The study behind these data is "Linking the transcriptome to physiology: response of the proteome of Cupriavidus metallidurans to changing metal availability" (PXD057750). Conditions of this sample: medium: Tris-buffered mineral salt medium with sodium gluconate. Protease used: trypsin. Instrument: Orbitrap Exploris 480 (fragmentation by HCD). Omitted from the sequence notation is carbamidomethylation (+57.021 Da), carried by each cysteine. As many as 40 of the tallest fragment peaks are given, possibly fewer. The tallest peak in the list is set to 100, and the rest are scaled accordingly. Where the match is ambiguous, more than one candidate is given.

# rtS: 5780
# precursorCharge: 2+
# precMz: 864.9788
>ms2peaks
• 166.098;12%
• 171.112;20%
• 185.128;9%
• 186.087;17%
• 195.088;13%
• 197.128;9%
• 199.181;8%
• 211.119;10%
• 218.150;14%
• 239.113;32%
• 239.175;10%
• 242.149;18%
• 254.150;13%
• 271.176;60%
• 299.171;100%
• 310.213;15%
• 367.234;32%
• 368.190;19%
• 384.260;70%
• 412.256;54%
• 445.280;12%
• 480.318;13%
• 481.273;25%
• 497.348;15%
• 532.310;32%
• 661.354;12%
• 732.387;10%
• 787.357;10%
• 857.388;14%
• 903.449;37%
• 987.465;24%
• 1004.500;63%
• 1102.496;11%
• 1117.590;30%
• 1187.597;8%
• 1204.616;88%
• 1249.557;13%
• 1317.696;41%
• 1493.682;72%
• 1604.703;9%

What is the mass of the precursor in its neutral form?
The calculation (m/z − 1.00728) × 2 returns 1727.943 Da.

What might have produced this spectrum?
IGAGLISITGNAESNLAK, 99%

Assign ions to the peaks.
299.171 is b4 | 1204.616 is y12 | 384.260 is a5 | 1004.500 is y10 | 271.176 is a4 | 412.256 is b5 | 1317.696 is y13 | 903.449 is y9 | 532.310 is y5 | 1117.590 is y11 | 987.465 is y10-NH3 | 171.112 is b2 | 242.149 is b3 | 186.087 is int NA | 218.150 is y2 | 661.354 is y6 | 445.280 is y4 | 732.387 is y7 | 185.128 is int LA | 1187.597 is y12-NH3

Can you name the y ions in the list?
y2, y4, y5, y6, y7, y9, y10, y11, y12 and y13.

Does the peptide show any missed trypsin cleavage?
Count: 0.

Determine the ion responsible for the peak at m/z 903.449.
You are looking at y9 at m/z 903.449, which corresponds to the last 9 residues (GNAESNLAK), charge 1+.